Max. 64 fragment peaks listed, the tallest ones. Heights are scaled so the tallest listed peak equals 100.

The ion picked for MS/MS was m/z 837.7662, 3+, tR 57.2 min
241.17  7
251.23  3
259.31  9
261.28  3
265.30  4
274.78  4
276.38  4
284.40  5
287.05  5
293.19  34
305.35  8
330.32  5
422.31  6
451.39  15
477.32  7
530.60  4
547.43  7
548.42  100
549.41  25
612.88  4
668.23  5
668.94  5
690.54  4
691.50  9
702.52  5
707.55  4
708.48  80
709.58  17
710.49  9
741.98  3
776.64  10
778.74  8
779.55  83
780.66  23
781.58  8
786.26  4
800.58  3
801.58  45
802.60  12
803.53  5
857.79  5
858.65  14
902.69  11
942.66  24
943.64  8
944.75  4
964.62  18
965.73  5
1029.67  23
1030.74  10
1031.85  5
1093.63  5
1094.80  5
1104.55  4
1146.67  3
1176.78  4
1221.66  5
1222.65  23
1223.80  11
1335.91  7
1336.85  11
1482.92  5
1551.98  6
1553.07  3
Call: (itraq8)-GDPQVYEELFSYAC(cam)PK(itraq8) (prob. 0.90)
Chemical formula: C100[13C]14H171N25[15N]2O34S; Monoisotopic mass: 2510.2613 Da; Precursor error: +6.2 ppm; Intensity explained: 73%; Backbone bonds with an ion: 13 of 15; Order not shown by the fragments: G1-D2, P3-Q4
Peak labels:
241.17  7 (?)
251.23  3 (?)
259.31  9 (?)
261.28  3 (?)
265.30  4 (?)
274.78  4 (y2++)
276.38  4 (?)
284.40  5 (?)
287.05  5 (?)
293.19  34 (?)
305.35  8 (?)
330.32  5 (?)
422.31  6 (?)
451.39  15 (y1)
477.32  7 (b2)
530.60  4 (?)
547.43  7 (?)
548.42  100 (y2)
549.41  25 (y2 13C)
612.88  4 (?)
668.23  5 (?)
668.94  5 (?)
690.54  4 (y3-H2O)
691.50  9 (y3-NH3)
702.52  5 (b4)
707.55  4 (?)
708.48  80 (y3)
709.58  17 (y3 13C)
710.49  9 (?)
741.98  3 (b10++)
776.64  10 (b11-H2O++)
778.74  8 (?)
779.55  83 (y4)
780.66  23 (y4 13C)
781.58  8 (?)
786.26  4 (?)
800.58  3 (?)
801.58  45 (b5)
802.60  12 (b5 13C)
803.53  5 (?)
857.79  5 (?)
858.65  14 (?)
902.69  11 (b13++)
942.66  24 (y5)
943.64  8 (y5 13C)
944.75  4 (?)
964.62  18 (b6)
965.73  5 (b6 13C)
1029.67  23 (y6)
1030.74  10 (y6 13C)
1031.85  5 (?)
1093.63  5 (b7)
1094.80  5 (?)
1104.55  4 (?)
1146.67  3 (?)
1176.78  4 (y7)
1221.66  5 (?)
1222.65  23 (b8)
1223.80  11 (b8 13C)
1335.91  7 (b9)
1336.85  11 (?)
1482.92  5 (b10)
1551.98  6 (?)
1553.07  3 (?)

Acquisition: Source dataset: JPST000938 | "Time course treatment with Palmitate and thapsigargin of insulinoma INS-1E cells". The sample material stems from Rattus rattus. Proteins were proteolysed with trypsin. The fragmentation method was CID, and the measurements were made on LTQ Orbitrap Velos. Fragments were measured at unit resolution, so match them within 0.5 m/z.